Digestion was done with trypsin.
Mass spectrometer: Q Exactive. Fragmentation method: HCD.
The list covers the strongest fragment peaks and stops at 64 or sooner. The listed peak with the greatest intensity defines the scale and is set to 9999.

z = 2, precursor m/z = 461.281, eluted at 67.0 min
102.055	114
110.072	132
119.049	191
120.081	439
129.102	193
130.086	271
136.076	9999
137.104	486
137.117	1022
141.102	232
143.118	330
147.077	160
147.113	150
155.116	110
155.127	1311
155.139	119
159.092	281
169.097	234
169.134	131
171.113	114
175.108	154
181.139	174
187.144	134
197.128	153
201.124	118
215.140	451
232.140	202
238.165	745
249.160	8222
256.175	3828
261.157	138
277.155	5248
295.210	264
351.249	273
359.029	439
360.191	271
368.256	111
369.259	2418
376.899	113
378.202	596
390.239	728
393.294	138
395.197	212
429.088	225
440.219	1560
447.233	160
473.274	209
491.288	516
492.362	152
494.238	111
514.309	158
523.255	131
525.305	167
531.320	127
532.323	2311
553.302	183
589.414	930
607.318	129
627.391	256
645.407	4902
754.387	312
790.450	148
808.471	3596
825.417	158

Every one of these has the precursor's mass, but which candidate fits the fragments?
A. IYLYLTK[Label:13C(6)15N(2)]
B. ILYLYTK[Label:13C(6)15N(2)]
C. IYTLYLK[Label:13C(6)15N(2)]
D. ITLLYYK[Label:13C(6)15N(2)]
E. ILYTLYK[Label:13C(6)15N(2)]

(A)

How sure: 0.99
Ion assignments:
| m/z | ion |
|---|---|
| 136.076 | imm(Y) |
| 249.160 | a2 |
| 277.155 | b2 |
| 645.407 | y5 |
| 256.175 | y2 |
| 808.471 | y6 |
| 369.259 | y3 |
| 532.323 | y4 |
| 440.219 | internal YLY |
| 155.127 | y1 |
| 137.117 | y1-H2O |
| 238.165 | y2-H2O |
| 390.239 | b3 |
| 378.202 | internal YLT |
| 491.288 | internal LYLT |
| 215.140 | internal LT |
| 351.249 | y3-H2O |
| 360.191 | internal YLT-H2O |
| 627.391 | y5-H2O |
| 553.302 | b4 |
| 525.305 | a4 |
| 514.309 | y4-H2O |
| 197.128 | internal LT-H2O |
| 187.144 | internal LT-CO |